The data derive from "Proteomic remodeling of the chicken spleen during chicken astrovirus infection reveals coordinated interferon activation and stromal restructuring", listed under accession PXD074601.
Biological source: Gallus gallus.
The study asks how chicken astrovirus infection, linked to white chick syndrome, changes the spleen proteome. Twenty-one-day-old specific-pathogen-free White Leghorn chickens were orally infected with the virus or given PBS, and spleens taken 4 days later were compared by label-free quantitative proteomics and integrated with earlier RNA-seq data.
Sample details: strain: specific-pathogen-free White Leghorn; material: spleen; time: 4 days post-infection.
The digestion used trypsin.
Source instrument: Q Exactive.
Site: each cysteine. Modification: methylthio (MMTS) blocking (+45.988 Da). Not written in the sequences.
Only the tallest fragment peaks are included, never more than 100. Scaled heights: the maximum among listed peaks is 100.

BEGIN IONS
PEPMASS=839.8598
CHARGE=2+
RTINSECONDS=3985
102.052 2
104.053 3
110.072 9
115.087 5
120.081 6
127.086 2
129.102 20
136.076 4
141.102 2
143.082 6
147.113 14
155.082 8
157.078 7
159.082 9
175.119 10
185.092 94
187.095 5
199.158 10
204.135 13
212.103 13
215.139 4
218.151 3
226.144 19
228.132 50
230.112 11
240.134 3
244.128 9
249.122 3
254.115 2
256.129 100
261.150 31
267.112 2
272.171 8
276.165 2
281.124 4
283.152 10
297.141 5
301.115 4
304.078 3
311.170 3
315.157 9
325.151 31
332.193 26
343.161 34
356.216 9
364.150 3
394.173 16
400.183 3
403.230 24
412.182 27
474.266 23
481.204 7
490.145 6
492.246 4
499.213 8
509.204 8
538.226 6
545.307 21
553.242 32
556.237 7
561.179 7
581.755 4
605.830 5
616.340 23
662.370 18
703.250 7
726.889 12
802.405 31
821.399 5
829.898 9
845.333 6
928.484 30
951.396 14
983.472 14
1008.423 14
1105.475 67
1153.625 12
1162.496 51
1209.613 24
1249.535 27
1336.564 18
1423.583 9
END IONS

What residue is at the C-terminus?
K, that is, lysine.

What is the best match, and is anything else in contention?
[+42.0106]-AAASSSGPGCGEAAAAAGGK (confidence 0.99)

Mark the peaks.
[(115.087, "int AA-CO"), (127.086, "int GP-CO"), (129.102, "y1-H2O"), (143.082, "int AA"), (147.113, "y1"), (155.082, "int GP"), (185.092, "b2"), (204.135, "y2"), (212.103, "int GPG"), (228.132, "a3"), (230.112, "int AAS"), (244.128, "y3-NH3"), (256.129, "b3"), (304.078, "int PGC"), (325.151, "b4-H2O"), (332.193, "y4"), (343.161, "b4"), (403.230, "y5"), (412.182, "b5-H2O"), (474.266, "y6"), (490.145, "int PGCGE"), (499.213, "b6-H2O"), (545.307, "y7"), (553.242, "y13^2"), (556.237, "b7-H2O"), (561.179, "int PGCGEA"), (581.755, "y14^2"), (616.340, "y8"), (802.405, "y10"), (951.396, "y11"), (1008.423, "y12"), (1105.475, "y13"), (1162.496, "y14"), (1249.535, "y15"), (1336.564, "y16"), (1423.583, "y17")]

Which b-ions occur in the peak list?
b2, b3 and b4.

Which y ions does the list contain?
y1, y2, y4, y5, y6, y7, y8, y10, y11, y12, y13, y14, y15, y16 and y17.